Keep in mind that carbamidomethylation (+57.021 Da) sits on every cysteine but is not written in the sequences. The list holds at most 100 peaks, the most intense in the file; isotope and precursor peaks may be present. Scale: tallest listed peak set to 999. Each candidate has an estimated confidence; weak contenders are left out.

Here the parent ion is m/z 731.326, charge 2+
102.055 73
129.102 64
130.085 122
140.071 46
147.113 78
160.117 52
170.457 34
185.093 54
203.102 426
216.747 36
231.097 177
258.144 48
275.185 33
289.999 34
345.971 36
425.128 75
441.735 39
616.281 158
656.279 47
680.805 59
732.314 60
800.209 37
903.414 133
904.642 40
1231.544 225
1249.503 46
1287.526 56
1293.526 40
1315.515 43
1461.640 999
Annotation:
147.113	y1
616.281	y11++
680.805	y12++
231.097	b2
425.128	b4
129.102	y1-H2O
130.085	y1-NH3
258.144	y2-H2O
203.102	a2
1461.640	p
102.055	immonium E
Peptide: TEGDGVYTLNNEK + a sodium ion in place of a proton (+21.982 Da) (site open) (40%)

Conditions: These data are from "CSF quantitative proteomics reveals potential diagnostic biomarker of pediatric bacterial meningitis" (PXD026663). The sample was sourced from Homo sapiens. Sample details: material: cerebrospinal fluid. Proteins were proteolysed with trypsin. Instrument: Q Exactive. Fragment m/z values are singly charged equivalents where a charge could be assigned, and as recorded otherwise.